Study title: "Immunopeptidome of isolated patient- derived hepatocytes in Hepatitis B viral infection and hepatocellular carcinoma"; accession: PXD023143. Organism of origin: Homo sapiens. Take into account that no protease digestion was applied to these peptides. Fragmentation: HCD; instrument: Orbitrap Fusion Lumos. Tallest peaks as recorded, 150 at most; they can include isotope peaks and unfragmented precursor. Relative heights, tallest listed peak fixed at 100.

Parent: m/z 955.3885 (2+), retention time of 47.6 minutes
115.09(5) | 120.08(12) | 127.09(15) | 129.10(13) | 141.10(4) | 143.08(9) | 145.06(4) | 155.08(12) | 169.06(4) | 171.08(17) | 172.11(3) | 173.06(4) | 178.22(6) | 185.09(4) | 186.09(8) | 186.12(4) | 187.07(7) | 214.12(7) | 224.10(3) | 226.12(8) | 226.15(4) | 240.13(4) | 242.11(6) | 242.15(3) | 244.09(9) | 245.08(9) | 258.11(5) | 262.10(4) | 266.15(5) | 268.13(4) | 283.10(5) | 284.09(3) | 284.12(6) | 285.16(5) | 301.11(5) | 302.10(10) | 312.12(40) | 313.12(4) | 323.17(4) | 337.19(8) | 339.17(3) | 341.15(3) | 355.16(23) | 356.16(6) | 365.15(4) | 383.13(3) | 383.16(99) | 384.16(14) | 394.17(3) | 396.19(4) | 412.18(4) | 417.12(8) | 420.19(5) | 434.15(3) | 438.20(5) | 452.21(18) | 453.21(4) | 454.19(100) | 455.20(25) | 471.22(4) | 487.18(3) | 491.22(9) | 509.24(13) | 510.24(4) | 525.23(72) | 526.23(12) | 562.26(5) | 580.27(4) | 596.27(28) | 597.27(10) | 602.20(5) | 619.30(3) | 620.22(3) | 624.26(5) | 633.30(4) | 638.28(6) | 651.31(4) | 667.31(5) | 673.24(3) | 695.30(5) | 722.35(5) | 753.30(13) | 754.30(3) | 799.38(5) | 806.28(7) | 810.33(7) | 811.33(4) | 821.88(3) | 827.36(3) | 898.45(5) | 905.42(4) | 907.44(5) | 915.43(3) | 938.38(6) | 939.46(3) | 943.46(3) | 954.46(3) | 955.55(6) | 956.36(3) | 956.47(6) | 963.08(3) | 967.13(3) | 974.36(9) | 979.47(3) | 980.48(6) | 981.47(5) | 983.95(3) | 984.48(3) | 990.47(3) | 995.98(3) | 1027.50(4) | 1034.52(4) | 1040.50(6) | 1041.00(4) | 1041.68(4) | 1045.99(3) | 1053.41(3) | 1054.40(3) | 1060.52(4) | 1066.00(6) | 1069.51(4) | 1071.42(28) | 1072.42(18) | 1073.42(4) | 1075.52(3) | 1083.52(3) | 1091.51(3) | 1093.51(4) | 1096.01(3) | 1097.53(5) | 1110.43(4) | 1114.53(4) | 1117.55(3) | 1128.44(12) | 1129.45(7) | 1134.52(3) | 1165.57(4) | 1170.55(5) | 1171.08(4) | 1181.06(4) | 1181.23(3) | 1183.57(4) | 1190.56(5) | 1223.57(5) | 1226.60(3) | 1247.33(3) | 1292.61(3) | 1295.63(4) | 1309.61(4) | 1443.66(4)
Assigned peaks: 262.10 y2 +QD, 434.15 y4 +DG, 620.22 y6 +GE, 806.28 y8 +AD, 974.36 y10 +PA, 1071.42 y11 +P, 1128.44 y12 +G, 312.12 b3 +(pyro)-QEA, 383.16 b4 +A, 454.19 b5 +A, 525.23 b6 +A, 596.27 b7 +A, 667.31 b8 +A, 244.09 y2-H2O, 245.08 y2-NH3, 301.11 y3-H2O, 302.10 y3-NH3, 417.12 y4-NH3, 602.20 y6-H2O, 1053.41 y11-H2O, 1054.40 y11-NH3, 1110.43 y12-H2O, 365.15 b4-H2O, 284.12 a3, 355.16 a4, 115.09 int. AA-CO, 127.09 int. GP-CO, 143.08 int. AA, 145.06 int. DG-CO, 155.08 int. GP, 173.06 int. DG, 186.09 int. GQ, 187.07 int. AD, 214.12 int. AAA, 240.13 int. PAA, 258.11 int. AAD, 266.15 int. PPA, 285.16 int. AAAA, 323.17 int. GPPA, 337.19 int. PPAA, 341.15 int. ADGP, 412.18 int. PAADG, 452.21 int. PPAAD, 509.24 int. PPAADG, 313.12 b3 isotope, 356.16 a4 isotope, 384.16 b4 isotope, 455.20 b5 isotope, 510.24 int. PPAADG isotope, 526.23 b6 isotope, 597.27 b7 isotope, 1072.42 y11 isotope, 1073.42 y11 2nd isotope, 1129.45 y12 isotope
Peptide call: (pyro)-QEAAAAAADGPPAADGEDGQD - 0.99
Calculated mass: 1908.7610 Da
Mass error: +0.8 ppm
Share of listed intensity explained: 63%
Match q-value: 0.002